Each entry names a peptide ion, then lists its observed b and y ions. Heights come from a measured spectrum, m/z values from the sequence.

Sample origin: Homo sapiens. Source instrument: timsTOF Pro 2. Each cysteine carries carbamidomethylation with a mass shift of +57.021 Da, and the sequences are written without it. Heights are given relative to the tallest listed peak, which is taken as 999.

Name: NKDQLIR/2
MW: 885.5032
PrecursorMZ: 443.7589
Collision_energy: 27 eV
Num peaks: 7
358.172 224 b3
401.287 308 y3
529.346 467 y4
599.315 282 b5
644.373 999 y5
712.399 44 b6
772.468 132 y6

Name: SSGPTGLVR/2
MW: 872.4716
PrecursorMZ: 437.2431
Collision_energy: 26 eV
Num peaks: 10
274.187 215 y2
387.271 148 y3
444.293 544 y4
487.215 240 b6
545.341 603 y5
600.299 155 b7
642.393 348 y6
699.367 130 b8
699.415 999 y7
786.447 333 y8

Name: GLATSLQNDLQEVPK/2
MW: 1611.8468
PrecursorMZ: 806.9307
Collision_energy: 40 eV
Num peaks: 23
242.150 233 b3
244.166 748 y2
343.198 331 b4
343.234 185 y3
430.230 285 b5
472.277 251 y4
543.314 372 b6
600.335 372 y5
671.372 292 b7
713.419 452 y6
785.415 216 b8
828.446 230 y7
900.442 38 b9
942.489 536 y8
1013.526 80 b10
1070.548 999 y9
1141.585 198 b11
1183.632 254 y10
1270.627 143 b12
1270.664 219 y11
1369.696 209 b13
1371.711 84 y12
1442.749 198 y13

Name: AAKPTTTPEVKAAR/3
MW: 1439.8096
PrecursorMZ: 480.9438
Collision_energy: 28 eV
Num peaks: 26
246.156 146 y2
271.176 113 b3
272.682 183 y5++
317.193 183 y3
368.229 94 b4
385.730 209 y7++
436.253 128 y8++
445.288 305 y4
449.237 98 b9++
469.277 144 b5
486.777 183 y9++
537.301 109 y10++
544.357 313 y5
570.325 89 b6
585.828 992 y11++
649.875 152 y12++
671.372 207 b7
673.399 170 y6
768.425 96 b8
770.452 999 y7
871.500 309 y8
897.468 139 b9
972.547 239 y9
996.536 74 b10
1073.595 122 y10
1170.648 57 y11

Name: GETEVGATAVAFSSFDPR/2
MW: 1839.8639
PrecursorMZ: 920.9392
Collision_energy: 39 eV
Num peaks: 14
387.199 376 y3
417.162 504 b4
516.230 999 b5
573.251 228 b6
621.299 732 y5
644.289 752 b7
745.336 435 b8
915.442 425 b10
926.437 99 y8
1025.505 425 y9
1096.542 228 y10
1197.590 425 y11
1220.579 228 b13
1268.627 495 y12

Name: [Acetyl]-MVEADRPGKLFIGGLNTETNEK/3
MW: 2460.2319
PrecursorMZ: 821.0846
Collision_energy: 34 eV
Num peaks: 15
390.198 337 y3
570.298 999 b10++
588.299 539 y11++
643.832 382 b11++
700.374 292 b12++
744.334 471 b6
835.379 640 y7
921.483 438 b17++
937.510 876 y17++
1005.485 348 y9
1030.542 123 y19++
1062.506 707 y10
1144.598 685 y21++
1175.590 528 y11
1322.659 517 y12

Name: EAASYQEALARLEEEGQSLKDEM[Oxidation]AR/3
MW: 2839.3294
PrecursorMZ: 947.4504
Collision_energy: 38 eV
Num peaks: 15
246.156 625 y2
272.124 458 b3
522.234 495 y4
575.780 541 y10++
637.261 700 y5
779.321 233 b7
878.440 345 y7
903.936 523 y15++
938.440 719 b17++
939.455 448 y16++
965.472 411 y8
1031.515 616 y18++
1096.037 327 y19++
1160.059 999 b21++
1160.066 654 y20++

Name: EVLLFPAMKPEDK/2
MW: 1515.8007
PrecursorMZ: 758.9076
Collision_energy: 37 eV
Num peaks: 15
229.118 417 b2
342.202 437 b3
455.286 409 b4
488.235 231 y4
602.355 224 b5
616.330 262 y5
747.371 112 y6
818.408 114 y7
901.485 92 b8
915.460 999 y8
1062.529 361 y9
1175.613 140 y10
1255.676 92 b11
1288.697 112 y11
1370.702 53 b12

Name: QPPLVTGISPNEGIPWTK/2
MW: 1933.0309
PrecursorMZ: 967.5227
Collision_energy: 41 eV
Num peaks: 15
436.255 392 b4
531.293 999 y4
535.324 503 b5
636.372 229 b6
644.377 155 y5
693.393 363 b7
701.398 525 y6
806.477 370 b8
1041.536 429 y9
1128.568 259 y10
1241.652 466 y11
1298.674 340 y12
1399.722 163 y13
1403.753 629 b14
1498.790 266 y14

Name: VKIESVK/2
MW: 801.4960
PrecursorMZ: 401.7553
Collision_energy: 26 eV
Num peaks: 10
228.171 46 b2
246.181 55 y2
333.213 142 y3
341.255 50 b3
462.256 171 y4
470.297 21 b4
557.329 189 b5
575.340 999 y5
656.398 46 b6
703.435 535 y6

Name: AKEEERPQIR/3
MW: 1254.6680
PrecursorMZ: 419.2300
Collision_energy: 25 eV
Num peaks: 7
399.733 64 y6++
416.262 114 y3
458.225 102 b4
464.254 259 y7++
513.314 123 y4
528.775 999 y8++
592.823 199 y9++

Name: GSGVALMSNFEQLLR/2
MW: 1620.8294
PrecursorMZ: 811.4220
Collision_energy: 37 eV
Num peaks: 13
372.188 999 b5
485.272 247 b6
616.312 398 b7
658.388 344 y5
703.344 408 b8
805.457 376 y6
817.387 279 b9
919.500 612 y7
1006.532 548 y8
1093.498 730 b11
1137.572 655 y9
1250.656 548 y10
1321.693 827 y11

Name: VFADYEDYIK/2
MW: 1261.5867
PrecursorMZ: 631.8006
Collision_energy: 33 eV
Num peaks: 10
247.144 196 b2
260.197 211 y2
423.260 193 y3
538.287 92 y4
667.330 141 y5
830.393 233 y6
840.341 120 b7
945.420 291 y7
1016.457 999 y8
1163.526 276 y9

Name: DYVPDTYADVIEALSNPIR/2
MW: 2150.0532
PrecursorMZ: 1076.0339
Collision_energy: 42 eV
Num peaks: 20
279.098 746 b2
378.166 483 b3
385.256 692 y3
499.299 406 y4
586.331 692 y5
590.246 527 b5
691.293 812 b6
699.415 615 y6
770.452 560 y7
854.357 746 b7
899.495 779 y8
925.394 999 b8
1012.579 428 y9
1111.647 472 y10
1139.489 285 b10
1226.674 538 y11
1252.573 252 b11
1297.711 220 y12
1460.774 450 y13
1652.769 417 b15